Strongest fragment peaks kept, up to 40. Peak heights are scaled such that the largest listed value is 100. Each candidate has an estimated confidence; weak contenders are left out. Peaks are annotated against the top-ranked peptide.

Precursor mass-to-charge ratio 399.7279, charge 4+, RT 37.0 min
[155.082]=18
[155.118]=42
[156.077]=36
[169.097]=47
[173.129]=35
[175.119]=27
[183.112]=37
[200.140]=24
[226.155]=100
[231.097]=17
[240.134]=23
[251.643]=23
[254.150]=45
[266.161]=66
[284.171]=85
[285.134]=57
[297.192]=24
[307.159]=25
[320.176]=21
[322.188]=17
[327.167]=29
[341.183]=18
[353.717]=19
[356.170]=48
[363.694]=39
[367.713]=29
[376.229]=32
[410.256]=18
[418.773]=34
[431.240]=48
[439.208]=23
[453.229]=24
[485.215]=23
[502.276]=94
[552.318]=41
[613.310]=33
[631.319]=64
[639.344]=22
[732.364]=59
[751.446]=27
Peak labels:
int. AP 169.097
b2-NH3 183.112
b2 200.140
int. PK 226.155
int. TE 231.097
int. PAA 240.134
y4^2 251.643
y2-H2O 266.161
y2 284.171
int. FH 285.134
b3 297.192
y5-H2O^2 307.159
int. PAAS 327.167
int. AFH 356.170
b8-NH3^2 367.713
b8^2 376.229
y3 431.240
int. EAFH 485.215
y4 502.276
int. PKPAAS 552.318
y5-H2O 613.310
y5 631.319
y6 732.364
b8 751.446
Shortlist:
* KAPKPAASLTEAFHK [high, 99%]
Modifications: none
Precursor error: -0.4 ppm
Explained intensity: 71%
Bond coverage: 8 of 14
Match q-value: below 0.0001
Protein's organism: Cupriavidus metallidurans
Measured neutral mass: 1594.882 Da
Residues whose order the peaks leave open: K1-A2, K4-S8, H14-K15

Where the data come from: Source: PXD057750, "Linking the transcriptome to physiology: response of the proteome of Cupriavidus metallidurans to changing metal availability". Source species: Cupriavidus metallidurans CH34. The digestion used trypsin. Instrument used: Orbitrap Exploris 480. Fragmentation used: HCD.